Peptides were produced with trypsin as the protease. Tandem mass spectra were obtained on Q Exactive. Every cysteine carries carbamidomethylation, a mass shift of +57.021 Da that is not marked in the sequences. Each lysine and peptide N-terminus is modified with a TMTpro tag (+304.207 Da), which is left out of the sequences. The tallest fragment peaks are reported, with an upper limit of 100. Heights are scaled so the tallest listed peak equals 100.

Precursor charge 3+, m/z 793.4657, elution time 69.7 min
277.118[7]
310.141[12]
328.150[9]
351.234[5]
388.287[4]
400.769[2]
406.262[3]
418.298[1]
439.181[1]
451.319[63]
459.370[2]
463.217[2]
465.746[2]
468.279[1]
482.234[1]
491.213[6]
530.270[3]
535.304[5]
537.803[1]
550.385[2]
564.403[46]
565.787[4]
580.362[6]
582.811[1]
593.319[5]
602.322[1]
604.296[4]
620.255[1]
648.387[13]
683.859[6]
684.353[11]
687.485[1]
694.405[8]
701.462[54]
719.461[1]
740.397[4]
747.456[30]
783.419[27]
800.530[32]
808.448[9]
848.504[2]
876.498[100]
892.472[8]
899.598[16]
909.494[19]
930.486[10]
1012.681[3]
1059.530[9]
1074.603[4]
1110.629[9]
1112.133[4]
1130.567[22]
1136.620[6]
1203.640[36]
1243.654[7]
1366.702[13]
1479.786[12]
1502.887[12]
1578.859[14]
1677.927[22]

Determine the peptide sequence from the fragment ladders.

Precursor record: m/z 793.4657 | charge 3+ | neutral mass 2377.375 Da.

y series | from C-terminus | start H2O + H+ (19.018):
y1 451.319: +432.301 = K(+304.21)
y2 564.403: +113.084 = L/I
y3 701.462: +137.059 = H
y4 800.530: +99.068 = V
y5 899.598: +99.068 = V
y6 1012.681: +113.083 = L/I
y 1502.887: +490.206 = a stretch of undetermined residues
Subtracting the last y ion from MH+: 875.50 = a stretch of undetermined residues

Stepping through the b ions from the N-terminus, beginning from a proton (1.007):
b1 406.262: +405.255 = T with the terminal +304.21
b2 535.304: +129.042 = E
b3 648.387: +113.083 = L/I
b4 747.456: +99.069 = V
b5 876.498: +129.042 = E
b7 1074.603: +198.105 = a gap that may be P + T (this step gives no order)
b8 1203.640: +129.037 = E
b9 1366.702: +163.062 = Y
b10 1479.786: +113.084 = L/I
b11 1578.859: +99.073 = V
b12 1677.927: +99.068 = V
Gap from the last b ion to MH+ - H2O: 682.44 = a stretch of undetermined residues

Putting the steps together: TELVE<gap 198.105>EYLVVHLK. This is not a full sequence. I and L are not distinguished.

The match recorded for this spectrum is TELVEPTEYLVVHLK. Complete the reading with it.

PT accounts for the 198.105 gap (calc. 198.100).
Whole peptide: calculated 2377.375 Da, measured 2377.375.

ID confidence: 0.99
Assignments: EPT-H2O internal at 310.141, EPT internal at 328.150, y3²⁺ at 351.234, y4²⁺ at 400.769, b1 at 406.262, y1 at 451.319, PTEY internal at 491.213, b2 at 535.304, y2 at 564.403, PTEYL internal at 604.296, b3 at 648.387, y3 at 701.462, a4 at 719.461, b4 at 747.456, y4 at 800.530, a5 at 848.504, b5 at 876.498, y5 at 899.598, y6 at 1012.681, b7 at 1074.603, b8 at 1203.640, b9 at 1366.702, b10 at 1479.786, y10 at 1502.887, b11 at 1578.859, b12 at 1677.927